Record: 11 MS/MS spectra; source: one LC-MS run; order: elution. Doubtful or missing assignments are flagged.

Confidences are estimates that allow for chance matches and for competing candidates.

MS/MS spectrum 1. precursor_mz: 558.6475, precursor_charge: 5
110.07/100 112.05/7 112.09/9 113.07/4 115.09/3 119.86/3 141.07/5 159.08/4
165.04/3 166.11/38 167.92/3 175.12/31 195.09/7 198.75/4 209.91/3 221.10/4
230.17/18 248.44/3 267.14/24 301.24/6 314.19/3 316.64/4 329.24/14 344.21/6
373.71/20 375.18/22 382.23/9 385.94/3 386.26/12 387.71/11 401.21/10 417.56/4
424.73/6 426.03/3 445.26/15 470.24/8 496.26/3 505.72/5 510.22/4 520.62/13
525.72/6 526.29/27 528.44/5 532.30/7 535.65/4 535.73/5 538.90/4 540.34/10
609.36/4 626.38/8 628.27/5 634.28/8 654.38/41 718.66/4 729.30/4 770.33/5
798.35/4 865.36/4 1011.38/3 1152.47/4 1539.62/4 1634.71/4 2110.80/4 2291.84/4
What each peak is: 175.12 y(1), 166.11 y(2)²⁺, 267.14 y(4)²⁺, 375.18 y(6)²⁺, 329.24 b(1), 386.26 b(2), 540.34 b(4), 654.38 b(5), 424.73 b(7)²⁺, 314.19 y(2)-NH3, 535.73 y(9)-H3PO4²⁺, 387.71 b(6)-NH3²⁺, 301.24 a(1), 626.38 a(5), 141.07 internal GT-H2O, 159.08 internal GT, 195.09 internal HG, 110.07 immonium H, 112.09 immonium R-NH3, 230.17 tag ion
Top hit: [TMT6plex]-VGPGNHGTEGSGGERHS[Phospho]DTDSDRR
Confidence in the match: likely
Other possibilities: [TMT6plex]-VGPGNHGT[Phospho]EGSGGERHSDTDSDRR [unlikely]; [TMT6plex]-VGPGNHGTEGS[Phospho]GGERHSDTDSDRR [unlikely]
The fragments leave the site open.

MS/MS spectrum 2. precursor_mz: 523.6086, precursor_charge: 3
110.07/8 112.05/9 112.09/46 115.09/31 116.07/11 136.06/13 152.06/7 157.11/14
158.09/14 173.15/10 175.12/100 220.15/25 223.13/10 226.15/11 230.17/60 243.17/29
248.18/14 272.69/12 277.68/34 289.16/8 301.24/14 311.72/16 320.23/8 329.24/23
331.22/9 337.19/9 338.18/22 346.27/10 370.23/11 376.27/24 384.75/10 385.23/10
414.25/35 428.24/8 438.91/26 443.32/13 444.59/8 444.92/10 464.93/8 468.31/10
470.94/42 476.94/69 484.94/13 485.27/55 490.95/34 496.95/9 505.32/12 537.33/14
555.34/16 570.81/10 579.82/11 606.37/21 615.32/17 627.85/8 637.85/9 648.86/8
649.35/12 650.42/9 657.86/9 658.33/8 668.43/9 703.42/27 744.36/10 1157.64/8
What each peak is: 175.12 y(1), 331.22 y(2), 223.13 y(3)²⁺, 338.18 y(5)²⁺, 329.24 b(1), 243.17 b(2)²⁺, 157.11 y(1)-H2O, 158.09 y(1)-NH3, 428.24 y(3)-NH3, 658.33 y(5)-NH3, 468.31 b(2)-NH3, 277.68 b(3)-H3PO4²⁺, 570.81 b(8)-H3PO4²⁺, 648.86 b(9)-H3PO4²⁺, 301.24 a(1), 490.95 prec-H3PO4³⁺, 112.09 immonium R-NH3, 230.17 tag ion
Top hit: [TMT6plex]-VRS[Phospho]LETENRR
Confidence in the match: confident
Other possibilities: none close

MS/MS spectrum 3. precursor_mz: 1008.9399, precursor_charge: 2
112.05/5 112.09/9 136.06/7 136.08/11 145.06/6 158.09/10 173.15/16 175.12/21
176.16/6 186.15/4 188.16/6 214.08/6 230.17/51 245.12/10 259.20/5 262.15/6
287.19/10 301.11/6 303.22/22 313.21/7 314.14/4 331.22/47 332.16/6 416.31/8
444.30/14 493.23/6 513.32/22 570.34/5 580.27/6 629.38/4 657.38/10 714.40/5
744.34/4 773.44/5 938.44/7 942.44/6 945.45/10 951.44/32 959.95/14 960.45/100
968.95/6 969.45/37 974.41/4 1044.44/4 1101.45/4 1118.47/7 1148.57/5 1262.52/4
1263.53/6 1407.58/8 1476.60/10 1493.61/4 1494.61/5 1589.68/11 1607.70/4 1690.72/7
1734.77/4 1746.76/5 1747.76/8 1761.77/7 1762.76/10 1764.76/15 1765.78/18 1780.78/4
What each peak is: 175.12 y(1), 262.15 y(2), 493.23 y(5), 580.27 y(6), 974.41 y(10), 1118.47 y(12), 1262.52 y(14), 331.22 b(1), 444.30 b(2), 158.09 y(1)-NH3, 245.12 y(2)-NH3, 332.16 y(3)-NH3, 1101.45 y(12)-NH3, 513.32 b(3)-H3PO4, 570.34 b(4)-H3PO4, 657.38 b(5)-H3PO4, 714.40 b(6)-H3PO4, 303.22 a(1), 416.31 a(2), 959.95 prec-H3PO4²⁺, 112.09 immonium R-NH3, 136.08 immonium Y, 230.17 tag ion, 1263.53 y(14)+i
Top hit: [TMT6plex]-TLS[Phospho]GSGSGSGSSYSGSSSR
Confidence in the match: probable
Other possibilities: [TMT6plex]-TLSGS[Phospho]GSGSGSSYSGSSSR [unlikely]
The fragments leave the site open.

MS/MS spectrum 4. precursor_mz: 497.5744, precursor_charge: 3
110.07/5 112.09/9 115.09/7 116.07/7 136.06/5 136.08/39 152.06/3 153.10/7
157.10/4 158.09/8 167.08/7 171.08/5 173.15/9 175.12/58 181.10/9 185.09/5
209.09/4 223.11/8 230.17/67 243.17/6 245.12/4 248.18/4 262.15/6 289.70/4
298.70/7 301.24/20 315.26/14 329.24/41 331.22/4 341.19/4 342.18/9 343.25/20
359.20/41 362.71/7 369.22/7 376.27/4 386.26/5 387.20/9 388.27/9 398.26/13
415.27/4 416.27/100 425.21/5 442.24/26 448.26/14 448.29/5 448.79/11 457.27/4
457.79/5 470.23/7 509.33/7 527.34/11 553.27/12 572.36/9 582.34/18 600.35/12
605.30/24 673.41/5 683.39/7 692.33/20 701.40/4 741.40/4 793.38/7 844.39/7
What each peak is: 175.12 y(1), 262.15 y(2), 359.20 y(3), 329.24 b(1), 416.27 b(2), 600.35 b(4), 701.40 b(5), 158.09 y(1)-NH3, 245.12 y(2)-NH3, 341.19 y(3)-H2O, 342.18 y(3)-NH3, 442.24 y(4)-H3PO4, 605.30 y(5)-H3PO4, 692.33 y(6)-H3PO4, 793.38 y(7)-H3PO4, 398.26 b(2)-H2O, 582.34 b(4)-H2O, 683.39 b(5)-H2O, 301.24 a(1), 388.27 a(2), 572.36 a(4), 673.41 a(5), 157.10 internal SP-CO, 167.08 internal SP-H2O, 185.09 internal SP, 112.09 immonium R-NH3, 136.08 immonium Y, 230.17 tag ion
Top hit: [TMT6plex]-VSPSTSYT[Phospho]PSR
Confidence in the match: confident
Other possibilities: none close

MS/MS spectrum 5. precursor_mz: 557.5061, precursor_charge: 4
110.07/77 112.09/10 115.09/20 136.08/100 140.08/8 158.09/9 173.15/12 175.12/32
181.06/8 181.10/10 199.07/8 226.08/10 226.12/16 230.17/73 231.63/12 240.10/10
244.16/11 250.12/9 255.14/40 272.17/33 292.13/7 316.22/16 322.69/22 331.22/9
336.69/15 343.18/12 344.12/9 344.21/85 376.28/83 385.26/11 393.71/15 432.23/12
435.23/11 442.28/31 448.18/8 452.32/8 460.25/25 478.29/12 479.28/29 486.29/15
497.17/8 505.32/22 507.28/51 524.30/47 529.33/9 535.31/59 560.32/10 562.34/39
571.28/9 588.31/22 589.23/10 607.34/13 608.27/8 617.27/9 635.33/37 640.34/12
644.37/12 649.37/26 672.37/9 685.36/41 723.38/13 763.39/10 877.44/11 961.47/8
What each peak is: 376.28 y(1), 505.32 y(2), 562.34 y(3), 649.37 y(4), 344.21 b(1), 507.28 b(2), 635.33 b(3), 763.39 b(4), 877.44 b(5), 244.16 y(2)-H2O²⁺, 961.47 y(7)-H3PO4, 316.22 a(1), 479.28 a(2), 607.34 a(3), 136.08 immonium Y, 230.17 tag ion
Top hit: [TMT6plex]-NYQQNYQNS[Phospho]ESGEK[TMT6plex]
Confidence in the match: possible
Other possibilities: [TMT6plex]-NYQQNY[Phospho]QNSESGEK[TMT6plex] [unlikely]
The fragments leave the site open.

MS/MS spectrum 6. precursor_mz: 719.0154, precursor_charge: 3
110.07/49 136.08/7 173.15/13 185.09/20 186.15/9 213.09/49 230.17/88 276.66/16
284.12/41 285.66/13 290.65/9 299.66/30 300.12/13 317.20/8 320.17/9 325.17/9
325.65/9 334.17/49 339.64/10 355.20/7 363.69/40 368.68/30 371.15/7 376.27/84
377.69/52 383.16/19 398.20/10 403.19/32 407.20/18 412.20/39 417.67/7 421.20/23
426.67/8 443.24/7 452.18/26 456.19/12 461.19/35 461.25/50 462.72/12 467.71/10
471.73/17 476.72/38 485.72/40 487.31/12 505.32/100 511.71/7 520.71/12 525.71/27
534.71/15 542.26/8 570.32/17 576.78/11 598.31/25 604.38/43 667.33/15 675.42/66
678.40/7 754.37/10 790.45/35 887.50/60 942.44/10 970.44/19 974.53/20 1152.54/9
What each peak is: 376.27 y(1), 505.32 y(2), 604.38 y(3), 675.42 y(4), 790.45 y(5), 887.50 y(6), 974.53 y(7), 317.20 b(1), 461.25 b(3), 598.31 b(4), 299.66 b(4)²⁺, 383.16 b(5)²⁺, 426.67 b(6)²⁺, 534.71 b(8)²⁺, 487.31 y(2)-H2O, 443.24 b(3)-H2O, 290.65 b(4)-H2O²⁺, 667.33 b(5)-H3PO4, 334.17 b(5)-H3PO4²⁺, 754.37 b(6)-H3PO4, 377.69 b(6)-H3PO4²⁺, 417.67 b(6)-H2O²⁺, 421.20 b(7)-H3PO4²⁺, 461.19 b(7)-H2O²⁺, 970.44 b(8)-H3PO4, 485.72 b(8)-H3PO4²⁺, 525.71 b(8)-H2O²⁺, 542.26 b(9)-H3PO4²⁺, 570.32 a(4), 185.09 internal SP, 213.09 internal PD, 284.12 internal PDA, 300.12 internal SPD, 371.15 internal SPDA, 110.07 immonium H, 230.17 tag ion
Top hit: [TMT6plex]-SSGHS[Phospho]SSELSPDAVEK[TMT6plex]
Confidence in the match: confident
Other possibilities: none close

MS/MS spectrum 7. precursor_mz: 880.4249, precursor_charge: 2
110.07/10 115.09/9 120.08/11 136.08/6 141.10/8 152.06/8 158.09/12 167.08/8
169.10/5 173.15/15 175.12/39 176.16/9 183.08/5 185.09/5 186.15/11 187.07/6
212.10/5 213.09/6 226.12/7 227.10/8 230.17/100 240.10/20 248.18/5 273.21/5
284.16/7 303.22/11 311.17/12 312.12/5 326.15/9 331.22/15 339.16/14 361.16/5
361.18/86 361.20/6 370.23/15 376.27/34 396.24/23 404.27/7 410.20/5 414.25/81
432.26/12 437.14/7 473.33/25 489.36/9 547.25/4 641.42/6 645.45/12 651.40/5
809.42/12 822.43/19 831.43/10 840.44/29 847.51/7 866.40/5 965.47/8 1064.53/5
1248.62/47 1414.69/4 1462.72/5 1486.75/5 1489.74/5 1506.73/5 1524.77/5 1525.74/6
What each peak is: 175.12 y(1), 361.18 y(3), 547.25 y(5), 866.40 y(8), 965.47 y(9), 1064.53 y(10), 1248.62 y(12), 331.22 b(1), 158.09 y(1)-NH3, 414.25 b(2)-H3PO4, 303.22 a(1), 831.43 prec-H3PO4²⁺, 284.16 internal PSV, 120.08 immonium F, 230.17 tag ion
Top hit: [TMT6plex]-TT[Phospho]PSVVAFTADGER
Confidence in the match: probable
Other possibilities: [TMT6plex]-TTPS[Phospho]VVAFTADGER [unlikely]
The fragments leave the site open.

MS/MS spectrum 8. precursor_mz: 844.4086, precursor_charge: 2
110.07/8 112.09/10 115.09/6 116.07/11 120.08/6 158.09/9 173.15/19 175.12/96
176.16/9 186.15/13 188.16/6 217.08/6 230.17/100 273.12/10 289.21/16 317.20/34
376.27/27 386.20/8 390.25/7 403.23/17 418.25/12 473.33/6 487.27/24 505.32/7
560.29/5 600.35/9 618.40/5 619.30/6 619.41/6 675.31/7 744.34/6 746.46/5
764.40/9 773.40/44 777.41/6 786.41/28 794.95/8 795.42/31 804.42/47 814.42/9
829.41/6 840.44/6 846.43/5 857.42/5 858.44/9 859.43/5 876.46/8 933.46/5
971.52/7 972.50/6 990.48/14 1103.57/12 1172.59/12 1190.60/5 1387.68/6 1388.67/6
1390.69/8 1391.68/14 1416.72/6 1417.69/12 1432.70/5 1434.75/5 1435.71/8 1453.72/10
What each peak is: 175.12 y(1), 403.23 y(3), 619.30 y(5), 846.43 y(7), 933.46 y(8), 990.48 y(9), 1103.57 y(10), 317.20 b(1), 418.25 b(2), 158.09 y(1)-NH3, 273.12 y(2)-NH3, 386.20 y(3)-NH3, 829.41 y(7)-NH3, 1172.59 y(11)-H3PO4, 487.27 b(3)-H3PO4, 600.35 b(4)-H3PO4, 858.44 b(7)-H3PO4, 971.52 b(8)-H3PO4, 289.21 a(1), 390.25 a(2), 795.42 prec-H3PO4²⁺, 112.09 immonium R-NH3, 230.17 tag ion
Top hit: [TMT6plex]-STS[Phospho]LGSNLSELDR
Confidence in the match: probable
Other possibilities: [TMT6plex]-ST[Phospho]SLGSNLSELDR [unlikely]
The fragments leave the site open.

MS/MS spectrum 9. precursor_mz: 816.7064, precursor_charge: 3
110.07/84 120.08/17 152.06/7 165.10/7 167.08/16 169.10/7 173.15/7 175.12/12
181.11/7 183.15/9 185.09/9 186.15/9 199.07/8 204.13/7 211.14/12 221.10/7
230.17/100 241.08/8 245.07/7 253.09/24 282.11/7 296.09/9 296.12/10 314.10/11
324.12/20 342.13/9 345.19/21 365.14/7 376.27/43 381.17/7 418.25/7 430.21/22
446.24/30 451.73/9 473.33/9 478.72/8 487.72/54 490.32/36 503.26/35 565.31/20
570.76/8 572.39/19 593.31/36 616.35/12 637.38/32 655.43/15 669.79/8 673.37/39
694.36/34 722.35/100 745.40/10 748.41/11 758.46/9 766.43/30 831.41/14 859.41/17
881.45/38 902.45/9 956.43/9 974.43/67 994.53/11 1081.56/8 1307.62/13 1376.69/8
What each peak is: 376.27 y(1), 490.32 y(2), 637.38 y(3), 766.43 y(4), 881.45 y(5), 994.53 y(6), 1081.56 y(7), 345.19 b(1), 446.24 b(2), 593.31 b(3), 722.35 b(4), 859.41 b(5), 430.21 b(5)²⁺, 974.43 b(6), 487.72 b(6)²⁺, 748.41 y(4)-H2O, 1376.69 y(10)-H3PO4, 956.43 b(6)-H2O, 478.72 b(6)-H2O²⁺, 570.76 b(8)-H3PO4²⁺, 418.25 a(2), 565.31 a(3), 694.36 a(4), 831.41 a(5), 245.07 internal DE, 253.09 internal HD, 110.07 immonium H, 120.08 immonium F, 230.17 tag ion
Top hit: [TMT6plex]-DTFEHDPS[Phospho]ESIDEFNK[TMT6plex]
Confidence in the match: confident
Other possibilities: none close

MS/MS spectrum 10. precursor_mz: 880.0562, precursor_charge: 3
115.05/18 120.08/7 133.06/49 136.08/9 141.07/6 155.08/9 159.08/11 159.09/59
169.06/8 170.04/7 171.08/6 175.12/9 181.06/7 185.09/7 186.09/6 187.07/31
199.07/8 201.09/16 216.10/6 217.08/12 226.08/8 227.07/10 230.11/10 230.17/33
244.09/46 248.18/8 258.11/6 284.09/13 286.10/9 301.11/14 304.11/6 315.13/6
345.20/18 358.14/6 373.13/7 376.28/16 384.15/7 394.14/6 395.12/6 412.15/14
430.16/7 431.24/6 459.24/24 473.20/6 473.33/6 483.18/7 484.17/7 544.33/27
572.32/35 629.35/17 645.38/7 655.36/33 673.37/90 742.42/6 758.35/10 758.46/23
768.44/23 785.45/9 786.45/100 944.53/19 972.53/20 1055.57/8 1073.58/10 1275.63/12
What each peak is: 133.06 y(1), 345.20 b(1), 459.24 b(2), 572.32 b(3), 673.37 b(4), 786.45 b(5), 972.53 b(6), 1073.58 b(7), 1275.63 b(9), 115.05 y(1)-H2O, 244.09 y(2)-H2O, 301.11 y(3)-H2O, 358.14 y(4)-H2O, 655.36 b(4)-H2O, 768.44 b(5)-H2O, 1055.57 b(7)-H2O, 431.24 a(2), 544.33 a(3), 645.38 a(4), 758.46 a(5), 944.53 a(6), 159.08 internal GE-CO, 169.06 internal GE-H2O, 186.09 internal QG, 187.07 internal GE, 199.07 internal DT-H2O, 201.09 internal EA, 217.08 internal DT, 230.11 internal TQ, 258.11 internal EAG, 286.10 internal TSD-H2O, 304.11 internal TSD, 315.13 internal AGEG, 373.13 internal GDEA, 430.16 internal QGDE, 159.09 immonium W, 230.17 tag ion
Top hit: [TMT6plex]-DNLTLWTSDTQGDEAEAGEGGEN
Confidence in the match: probable
Other possibilities: none close

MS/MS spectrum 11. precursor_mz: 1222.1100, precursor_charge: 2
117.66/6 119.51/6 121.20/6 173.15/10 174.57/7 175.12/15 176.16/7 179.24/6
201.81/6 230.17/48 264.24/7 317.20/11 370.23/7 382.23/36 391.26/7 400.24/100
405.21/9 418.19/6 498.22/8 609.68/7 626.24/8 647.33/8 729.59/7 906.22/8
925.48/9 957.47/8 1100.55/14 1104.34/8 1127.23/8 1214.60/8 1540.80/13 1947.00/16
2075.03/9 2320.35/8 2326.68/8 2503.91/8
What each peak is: 175.12 y(1), 405.21 y(3), 647.33 y(5), 1100.55 y(9), 1214.60 y(10), 1540.80 y(13), 317.20 b(1), 498.22 b(2), 400.24 b(2)-H3PO4, 230.17 tag ion
Top hit: [TMT6plex]-ST[Phospho]PPPNNLVNPVQELETER
Confidence in the match: probable
Other possibilities: none close

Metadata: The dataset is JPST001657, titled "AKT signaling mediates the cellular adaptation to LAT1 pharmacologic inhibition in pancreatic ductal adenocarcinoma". Derived from Homo sapiens. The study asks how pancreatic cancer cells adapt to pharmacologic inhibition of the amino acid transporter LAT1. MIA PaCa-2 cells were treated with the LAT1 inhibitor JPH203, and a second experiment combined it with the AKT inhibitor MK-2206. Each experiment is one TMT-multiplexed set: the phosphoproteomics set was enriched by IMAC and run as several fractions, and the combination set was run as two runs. The peptides come from proteins digested with trypsin. Recorded on Q Exactive.